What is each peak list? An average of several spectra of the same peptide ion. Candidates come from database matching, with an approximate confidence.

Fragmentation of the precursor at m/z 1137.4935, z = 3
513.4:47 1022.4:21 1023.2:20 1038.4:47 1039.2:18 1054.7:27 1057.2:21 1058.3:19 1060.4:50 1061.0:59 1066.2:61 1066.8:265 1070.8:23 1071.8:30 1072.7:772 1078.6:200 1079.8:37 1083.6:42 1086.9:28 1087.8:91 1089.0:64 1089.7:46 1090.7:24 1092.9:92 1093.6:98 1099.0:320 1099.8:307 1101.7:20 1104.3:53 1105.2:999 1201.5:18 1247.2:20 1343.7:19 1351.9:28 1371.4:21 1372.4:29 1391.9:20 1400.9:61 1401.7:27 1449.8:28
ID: NS[+79.9663]SQHSVGS[+79.9663]HSVSSQEHKKEHSTHDLPAGR, very low; or NSS[+79.9663]QHSVGS[+79.9663]HSVSSQEHKKEHSTHDLPAGR, very low; or NSSQHS[+79.9663]VGS[+79.9663]HSVSSQEHKKEHSTHDLPAGR, very low; or NS[+79.9663]SQHSVGSHS[+79.9663]VSSQEHKKEHSTHDLPAGR, very low
These differ only in where the modification sits.
Peaks accounted for for the first candidate: y5 at 513.4, y18^2 at 1022.4, y29-H3PO4^3 at 1066.8, b10-H3PO4 at 1083.6, b19-H2O^2 or b19-NH3^2 at 1087.8, y29-H2O^3 at 1093.6, p-H3PO4^3 at 1105.2, y23-H3PO4^2 at 1247.2, b25-H3PO4^2 at 1400.9, b25^2 at 1449.8

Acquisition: Source organism: Plasmodium falciparum. Fragmentation used: CID. Fragment masses are of low resolution, good to about 0.5 m/z.